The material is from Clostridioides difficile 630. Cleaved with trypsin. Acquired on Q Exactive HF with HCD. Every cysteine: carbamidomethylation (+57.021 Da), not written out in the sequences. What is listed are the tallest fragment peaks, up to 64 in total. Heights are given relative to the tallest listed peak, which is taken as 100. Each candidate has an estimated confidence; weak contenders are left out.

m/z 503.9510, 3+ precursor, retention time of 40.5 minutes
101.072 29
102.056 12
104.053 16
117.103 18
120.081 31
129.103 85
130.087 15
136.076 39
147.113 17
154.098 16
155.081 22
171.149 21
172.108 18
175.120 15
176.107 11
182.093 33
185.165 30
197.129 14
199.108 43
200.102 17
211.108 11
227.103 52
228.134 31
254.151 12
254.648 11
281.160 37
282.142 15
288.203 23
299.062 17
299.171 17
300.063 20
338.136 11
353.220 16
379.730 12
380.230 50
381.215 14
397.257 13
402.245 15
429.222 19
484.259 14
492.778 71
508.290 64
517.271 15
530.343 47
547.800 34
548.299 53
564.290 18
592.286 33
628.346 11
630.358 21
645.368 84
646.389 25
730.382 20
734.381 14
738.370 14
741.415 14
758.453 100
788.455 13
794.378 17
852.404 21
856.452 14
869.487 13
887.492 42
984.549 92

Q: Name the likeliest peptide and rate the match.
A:
1) QAVVQPEIDNIRK, 99%

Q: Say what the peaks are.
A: 147.113 = y1, 530.343 = y4, 645.368 = y5, 758.453 = y6, 379.730 = y6^2+, 887.492 = y7, 984.549 = y8, 492.778 = y8^2+, 200.102 = b2, 299.171 = b3, 129.103 = y1-H2O, 130.087 = y1-NH3, 628.346 = y5-NH3, 869.487 = y7-H2O, 547.800 = y9-H2O^2+, 548.299 = y9-NH3^2+, 182.093 = b2-H2O, 281.160 = b3-H2O, 282.142 = b3-NH3, 380.230 = b4-H2O, 381.215 = b4-NH3, 508.290 = b5-H2O, 734.381 = b7-H2O, 101.072 = a1, 172.108 = a2, 199.108 = internal-PE-CO, 227.103 = internal-PE, 228.134 = internal-VQ, 102.056 = immonium E

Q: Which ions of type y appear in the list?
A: y1, y4, y5, y6, y7 and y8.

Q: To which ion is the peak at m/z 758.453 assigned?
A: The m/z 758.453 peak is y6, meaning the last 6 residues (IDNIRK), charge 1+.

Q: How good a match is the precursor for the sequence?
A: Since the calculated m/z is 503.9510, the error works out to +0.1 ppm.